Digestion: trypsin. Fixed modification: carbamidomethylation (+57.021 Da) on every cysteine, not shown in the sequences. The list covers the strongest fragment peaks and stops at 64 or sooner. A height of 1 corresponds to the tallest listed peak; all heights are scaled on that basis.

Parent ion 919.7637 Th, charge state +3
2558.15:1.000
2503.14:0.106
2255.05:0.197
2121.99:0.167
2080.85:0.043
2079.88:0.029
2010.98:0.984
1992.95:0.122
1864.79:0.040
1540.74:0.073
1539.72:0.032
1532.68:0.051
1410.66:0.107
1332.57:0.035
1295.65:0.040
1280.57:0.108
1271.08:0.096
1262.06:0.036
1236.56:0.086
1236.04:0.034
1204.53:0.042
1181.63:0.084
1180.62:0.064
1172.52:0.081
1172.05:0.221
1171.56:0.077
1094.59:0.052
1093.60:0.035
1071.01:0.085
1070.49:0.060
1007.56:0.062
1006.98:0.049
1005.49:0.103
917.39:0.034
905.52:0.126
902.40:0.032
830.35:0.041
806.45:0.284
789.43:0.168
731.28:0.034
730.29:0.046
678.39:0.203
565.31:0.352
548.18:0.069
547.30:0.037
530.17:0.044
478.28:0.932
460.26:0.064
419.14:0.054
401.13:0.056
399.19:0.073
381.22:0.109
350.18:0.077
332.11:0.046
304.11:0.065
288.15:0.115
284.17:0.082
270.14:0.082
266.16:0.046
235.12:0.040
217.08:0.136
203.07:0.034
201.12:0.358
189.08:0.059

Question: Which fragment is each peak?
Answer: 284.17 y2 +HK; 381.22 y3 +P; 478.28 y4 +P; 565.31 y5 +S; 678.39 y6 +L; 806.45 y7 +Q; 905.52 y8 +V; 1093.60 y10 +ST; 547.30 y10(2+); 1180.62 y11 +S; 1295.65 y12 +D; 1539.72 y14 +ED; 1005.49 y19(2+); 201.12 b2 +SI; 288.15 b3 +S; 2079.88 b20; 266.16 y2-H2O; 460.26 y4-H2O; 789.43 y7-NH3; 1992.95 y19-NH3; 2121.99 y20-NH3; 270.14 b3-H2O; 399.19 b4-H2O; 730.29 b7-H2O; 203.07 internal-SD; 217.08 internal-SE; 235.12 internal-PH; 304.11 internal-SES; 332.11 internal-ESD; 419.14 internal-SESD; 1181.63 y11 M+1

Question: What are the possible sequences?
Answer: SISESDEPASSKEDDSSTVQLSPPHK
P(correct): 99%

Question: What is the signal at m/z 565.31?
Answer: The peak at m/z 565.31 is the ion y5, which here means the last 5 residues (SPPHK), charge 1+.

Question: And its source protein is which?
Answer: AMP-activated protein kinase glycogen-binding domain-containing protein (SMACR_07073, A0A8S8ZLW7), residues 1139 to 1164.

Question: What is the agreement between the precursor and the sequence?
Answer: The mass error is +2.5 ppm, as the calculated m/z is 919.7614.